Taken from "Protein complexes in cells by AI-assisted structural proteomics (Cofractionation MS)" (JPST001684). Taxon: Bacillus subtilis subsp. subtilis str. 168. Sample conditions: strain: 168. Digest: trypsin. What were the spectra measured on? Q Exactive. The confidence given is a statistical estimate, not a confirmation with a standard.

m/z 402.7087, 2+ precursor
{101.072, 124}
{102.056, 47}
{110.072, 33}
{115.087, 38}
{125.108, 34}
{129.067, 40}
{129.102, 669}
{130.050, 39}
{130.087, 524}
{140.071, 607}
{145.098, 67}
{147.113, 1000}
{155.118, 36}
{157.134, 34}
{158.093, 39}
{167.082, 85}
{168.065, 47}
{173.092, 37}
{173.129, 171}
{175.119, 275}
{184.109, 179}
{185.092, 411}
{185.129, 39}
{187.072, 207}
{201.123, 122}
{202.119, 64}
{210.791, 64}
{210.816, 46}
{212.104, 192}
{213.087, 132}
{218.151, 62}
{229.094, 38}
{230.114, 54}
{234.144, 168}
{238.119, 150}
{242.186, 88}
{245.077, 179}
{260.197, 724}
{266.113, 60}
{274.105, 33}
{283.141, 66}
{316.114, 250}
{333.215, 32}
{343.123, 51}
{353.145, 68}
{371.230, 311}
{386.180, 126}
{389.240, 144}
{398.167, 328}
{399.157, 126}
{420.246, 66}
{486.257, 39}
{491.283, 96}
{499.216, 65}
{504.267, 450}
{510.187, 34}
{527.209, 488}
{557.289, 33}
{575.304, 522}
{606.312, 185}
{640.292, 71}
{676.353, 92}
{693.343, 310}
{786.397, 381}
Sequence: QTADELK (0.99)
Modifications: none | Chemical formula: C33H57N9O14 | Matched intensity: 61% | Bonds covered: 6 of 6 | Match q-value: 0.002 | Observed mass: 803.403 Da
Assignments:
147.113,y1
260.197,y2
129.102,y1-H2O
130.087,y1-NH3
575.304,y5
527.209,b5-H2O
504.267,y4
398.167,b4-H2O
371.230,y3-H2O
316.114,int(ADE)
187.072,int(AD)
212.104,b2-H2O
245.077,int(DE)
389.240,y3
213.087,b2-NH3
101.072,a1
676.353,y6
242.186,y2-H2O
640.292,b6-H2O
145.098,int(TA-CO)
283.141,b3-H2O
202.119,a2
230.114,b2
102.056,immonium E
486.257,y4-H2O
173.092,int(TA)
557.289,y5-H2O